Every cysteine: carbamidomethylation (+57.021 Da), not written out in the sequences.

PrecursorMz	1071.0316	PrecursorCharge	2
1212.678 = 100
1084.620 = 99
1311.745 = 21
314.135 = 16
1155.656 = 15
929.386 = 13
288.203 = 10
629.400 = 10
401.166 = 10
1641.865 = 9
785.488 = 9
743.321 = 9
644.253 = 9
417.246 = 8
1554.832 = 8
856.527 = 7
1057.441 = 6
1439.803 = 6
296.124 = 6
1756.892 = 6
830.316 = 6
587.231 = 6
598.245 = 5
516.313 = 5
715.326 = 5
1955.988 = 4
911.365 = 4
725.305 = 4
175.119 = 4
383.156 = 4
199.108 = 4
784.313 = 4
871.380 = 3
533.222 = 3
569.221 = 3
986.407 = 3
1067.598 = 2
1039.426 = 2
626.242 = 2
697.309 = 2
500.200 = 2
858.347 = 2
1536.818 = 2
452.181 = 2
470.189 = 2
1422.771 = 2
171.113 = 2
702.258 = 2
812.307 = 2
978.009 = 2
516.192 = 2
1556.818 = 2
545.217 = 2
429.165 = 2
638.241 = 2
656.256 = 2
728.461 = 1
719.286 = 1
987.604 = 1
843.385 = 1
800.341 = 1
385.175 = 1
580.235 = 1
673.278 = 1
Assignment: ADPTDSS[Formyl]QVGAPMAGVLVELR
ID confidence: probable, 90%
Molecular formula: C90H149N25O33S
Calculated mass: 2140.0470 Da
Precursor mass error: +0.8 ppm
Explained intensity: 86%
From protein: Pyruvate carboxylase (SMACR_05967, A0A8S8ZUM7)
Location: 1074-1094
Species: Sordaria macrospora
Measured neutral mass: 2140.049 Da
Order taken from the database: A1-D2, P3-T4, P12-M13
Labelled peaks: internal-PT-28 171.11; y1 175.12; internal-PT 199.11; y2 288.20; internal-DPT-18 296.12; internal-DPT 314.14; b4 385.18; internal-PTDS 401.17; y3 417.25; internal-DPTD 429.17; b5 500.20; internal-PTDSS[Formyl] 516.19; y4 516.31; b6-18 569.22; b6 587.23; y5 629.40; internal-PTDSS[Formyl]Q 644.25; b7 702.26; y6 728.46; y7 785.49; b8-18 812.31; b8 830.32; y8 856.53; b9 929.39; y19^2+ 978.01; b10 986.41; b11-18 1039.43; b11 1057.44; y10-17 1067.60; y10 1084.62; y11 1155.66; y12 1212.68; y13 1311.75; y14-17 1422.77; y14 1439.80; y15-18 1536.82; y15 1554.83; y16 1641.87; y17 1756.89

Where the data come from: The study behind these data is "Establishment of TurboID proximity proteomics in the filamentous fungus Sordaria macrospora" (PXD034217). This sample is of Sordaria macrospora origin. Recorded for this sample: material: mycelium; medium: Sordaria Westergaard's medium with 50 nM biotin and 40 mg/L arginine; time: 4 days growth; treatment: biotin boost 10 µM, 30 min; extract: biotin affinity purification (Strep-Tactin). Protein cleavage by trypsin. Measurements were performed with Q Exactive HF as the instrument. Where isotope peaks gave a fragment's charge, it was converted to its singly charged m/z.